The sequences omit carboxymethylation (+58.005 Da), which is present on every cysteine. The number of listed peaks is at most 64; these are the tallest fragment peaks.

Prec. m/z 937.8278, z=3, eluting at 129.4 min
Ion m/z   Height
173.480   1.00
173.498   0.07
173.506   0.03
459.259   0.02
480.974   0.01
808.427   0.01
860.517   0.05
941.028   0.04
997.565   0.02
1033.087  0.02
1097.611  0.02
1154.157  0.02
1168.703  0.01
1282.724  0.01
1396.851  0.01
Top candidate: MSASQLEALCPQVINAALALAAKPQSK 90%
PTMs: only the fixed ones
Chemical formula: C121H207N33O39S2
Share of listed intensity explained: 15%
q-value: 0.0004
Neutral mass: 2810.462 Da
Peak annotations: 459.26 (y4); 1168.70 (y12); 860.52 (y17++); 941.03 (y18++ +C); 997.57 (y19++ +L); 1033.09 (y20++ +A); 1097.61 (y21++ +E); 1154.16 (y22++ +L)

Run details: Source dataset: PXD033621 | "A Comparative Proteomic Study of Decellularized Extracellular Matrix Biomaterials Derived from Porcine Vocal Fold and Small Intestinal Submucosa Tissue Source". The sample comes from Sus scrofa. Protein digestion was performed with trypsin. MS/MS acquired on Orbitrap Fusion.